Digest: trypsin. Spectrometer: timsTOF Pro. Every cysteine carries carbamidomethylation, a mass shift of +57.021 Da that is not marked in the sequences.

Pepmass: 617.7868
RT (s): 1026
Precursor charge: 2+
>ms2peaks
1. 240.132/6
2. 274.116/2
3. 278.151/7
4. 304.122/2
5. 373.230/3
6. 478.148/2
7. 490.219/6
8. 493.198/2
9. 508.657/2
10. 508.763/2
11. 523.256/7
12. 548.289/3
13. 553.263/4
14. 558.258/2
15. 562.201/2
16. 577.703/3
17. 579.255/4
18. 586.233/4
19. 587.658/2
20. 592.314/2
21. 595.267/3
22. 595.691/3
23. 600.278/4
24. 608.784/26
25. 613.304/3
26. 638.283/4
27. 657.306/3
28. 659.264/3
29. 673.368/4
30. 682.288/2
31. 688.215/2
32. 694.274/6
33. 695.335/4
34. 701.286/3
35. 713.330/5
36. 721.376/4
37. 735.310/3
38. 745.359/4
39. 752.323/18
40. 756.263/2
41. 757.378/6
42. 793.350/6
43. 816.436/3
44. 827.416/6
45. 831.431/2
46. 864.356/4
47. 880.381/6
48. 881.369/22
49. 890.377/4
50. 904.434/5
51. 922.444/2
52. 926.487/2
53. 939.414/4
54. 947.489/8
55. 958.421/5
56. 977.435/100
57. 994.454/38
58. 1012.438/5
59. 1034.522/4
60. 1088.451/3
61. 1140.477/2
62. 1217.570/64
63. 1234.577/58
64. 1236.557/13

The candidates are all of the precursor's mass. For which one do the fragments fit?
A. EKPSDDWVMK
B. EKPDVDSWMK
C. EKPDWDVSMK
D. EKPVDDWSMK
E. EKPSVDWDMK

E: EKPSVDWDMK.

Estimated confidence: 0.99
Ion assignments: 240.132 -> b2-H2O | 278.151 -> y2 | 553.263 -> y9++ | 579.255 -> y4 | 608.784 -> prec-H2O++ | 694.274 -> y5 | 793.350 -> y6 | 880.381 -> y7 | 939.414 -> b8-H2O | 977.435 -> y8 | 1088.451 -> b9